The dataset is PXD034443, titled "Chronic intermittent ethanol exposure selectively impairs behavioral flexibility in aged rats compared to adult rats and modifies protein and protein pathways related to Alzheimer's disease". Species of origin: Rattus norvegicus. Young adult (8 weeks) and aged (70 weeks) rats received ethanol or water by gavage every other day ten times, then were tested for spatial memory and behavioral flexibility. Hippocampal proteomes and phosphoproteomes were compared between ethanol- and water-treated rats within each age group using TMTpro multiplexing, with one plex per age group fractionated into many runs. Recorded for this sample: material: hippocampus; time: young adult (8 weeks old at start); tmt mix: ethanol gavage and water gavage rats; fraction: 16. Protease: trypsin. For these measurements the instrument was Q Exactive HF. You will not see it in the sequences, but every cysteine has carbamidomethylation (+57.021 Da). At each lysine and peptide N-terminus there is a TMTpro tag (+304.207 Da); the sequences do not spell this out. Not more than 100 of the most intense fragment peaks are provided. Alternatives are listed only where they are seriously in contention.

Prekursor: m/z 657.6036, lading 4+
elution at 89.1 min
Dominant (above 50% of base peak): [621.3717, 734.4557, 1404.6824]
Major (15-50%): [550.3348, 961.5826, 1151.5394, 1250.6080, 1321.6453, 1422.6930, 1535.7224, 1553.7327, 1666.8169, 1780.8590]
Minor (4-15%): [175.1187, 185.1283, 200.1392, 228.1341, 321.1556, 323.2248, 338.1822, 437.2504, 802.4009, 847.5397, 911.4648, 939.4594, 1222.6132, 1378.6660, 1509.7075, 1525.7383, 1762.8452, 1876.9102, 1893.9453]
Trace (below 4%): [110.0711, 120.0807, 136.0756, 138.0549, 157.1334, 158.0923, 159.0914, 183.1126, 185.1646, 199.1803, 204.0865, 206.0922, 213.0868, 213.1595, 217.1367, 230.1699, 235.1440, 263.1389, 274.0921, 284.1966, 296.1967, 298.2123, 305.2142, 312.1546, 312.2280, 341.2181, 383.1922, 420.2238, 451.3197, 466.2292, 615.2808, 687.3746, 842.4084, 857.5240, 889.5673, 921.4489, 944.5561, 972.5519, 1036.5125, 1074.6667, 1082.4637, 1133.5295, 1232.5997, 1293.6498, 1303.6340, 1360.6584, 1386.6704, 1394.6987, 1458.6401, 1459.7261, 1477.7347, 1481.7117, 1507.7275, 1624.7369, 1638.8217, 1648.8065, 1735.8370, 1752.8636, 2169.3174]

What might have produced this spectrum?
TSGHDHPDVATMLNILALVYR (99%)

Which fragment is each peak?
175.1187 (y1 +R); 338.1822 (y2 +Y); 437.2504 (y3 +V); 550.3348 (y4 +L); 621.3717 (y5 +A); 734.4557 (y6 +L); 847.5397 (y7 +I); 961.5826 (y8 +N); 1074.6667 (y9 +L); 687.3746 (b4); 802.4009 (b5 +D); 939.4594 (b6 +H); 1036.5125 (b7 +P); 1151.5394 (b8 +D); 1250.6080 (b9 +V); 1321.6453 (b10 +A); 1422.6930 (b11 +T); 1553.7327 (b12 +M); 1666.8169 (b13 +L); 1780.8590 (b14 +N); 1893.9453 (b15 +I); 158.0923 (y1-NH3); 321.1556 (y2-NH3); 420.2238 (y3-NH3); 944.5561 (y8-NH3); 921.4489 (b6-H2O); 1133.5295 (b8-H2O); 1232.5997 (b9-H2O); 1303.6340 (b10-H2O); 1404.6824 (b11-H2O); 1535.7224 (b12-H2O); 1648.8065 (b13-H2O); 1762.8452 (b14-H2O); 1876.9102 (b15-NH3); 911.4648 (a6); 1222.6132 (a9); 1293.6498 (a10); 1394.6987 (a11); 1525.7383 (a12); 1638.8217 (a13); 1752.8636 (a14); 157.1334 (internal LA-CO); 185.1283 (internal LA); 185.1646 (internal LV-CO); 200.1392 (internal LN-CO); 213.0868 (internal PD); 213.1595 (internal LV); 228.1341 (internal LN); 235.1440 (internal VY-CO); 263.1389 (internal VY); 284.1966 (internal ALV); 298.2123 (internal ILA); 312.1546 (internal PDV); 341.2181 (internal LNI); 383.1922 (internal PDVA); 615.2808 (internal PDVATM); 110.0711 (imm H); 136.0756 (imm Y); 305.2142 (intact tag)